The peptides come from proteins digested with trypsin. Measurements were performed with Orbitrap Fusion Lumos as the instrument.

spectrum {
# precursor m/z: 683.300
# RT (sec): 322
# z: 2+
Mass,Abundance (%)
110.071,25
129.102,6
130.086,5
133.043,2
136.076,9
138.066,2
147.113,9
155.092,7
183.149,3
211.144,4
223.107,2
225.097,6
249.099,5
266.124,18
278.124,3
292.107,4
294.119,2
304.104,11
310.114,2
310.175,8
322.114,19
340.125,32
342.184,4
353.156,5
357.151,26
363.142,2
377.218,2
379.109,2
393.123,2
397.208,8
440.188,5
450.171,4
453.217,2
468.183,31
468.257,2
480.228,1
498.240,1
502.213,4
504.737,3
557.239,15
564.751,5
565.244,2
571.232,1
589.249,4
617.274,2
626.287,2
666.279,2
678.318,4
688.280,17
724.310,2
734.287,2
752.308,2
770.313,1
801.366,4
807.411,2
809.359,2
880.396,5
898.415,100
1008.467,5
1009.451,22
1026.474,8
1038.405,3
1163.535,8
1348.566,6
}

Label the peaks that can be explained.
147.113	y1
310.175	y2
397.208	y3
557.239	y4
688.280	y5
801.366	y6
898.415	y7
1026.474	y8
1163.535	y9
340.125	b3
468.183	b4
678.318	b6
809.359	b7
129.102	y1-H2O
130.086	y1-NH3
1008.467	y8-H2O
1009.451	y8-NH3
504.737	y8-H2O²⁺
617.274	y10-NH3²⁺
322.114	b3-H2O
450.171	b4-H2O
1038.405	b9-H2O
440.188	a4
183.149	PI-CO internal
211.144	PI internal
225.097	SH internal
266.124	HQ internal
342.184	PIM internal
353.156	SHQ internal
379.109	MC[+57.0215]S internal
502.213	PIMC[+57.0215] internal
589.249	PIMC[+57.0215]S internal
752.308	PIMC[+57.0215]SY internal
110.071	immonium H
133.043	immonium C(cam)
136.076	immonium Y

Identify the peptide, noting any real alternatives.
DSHQPIMC[+57.0215]SYK (confidence 99%)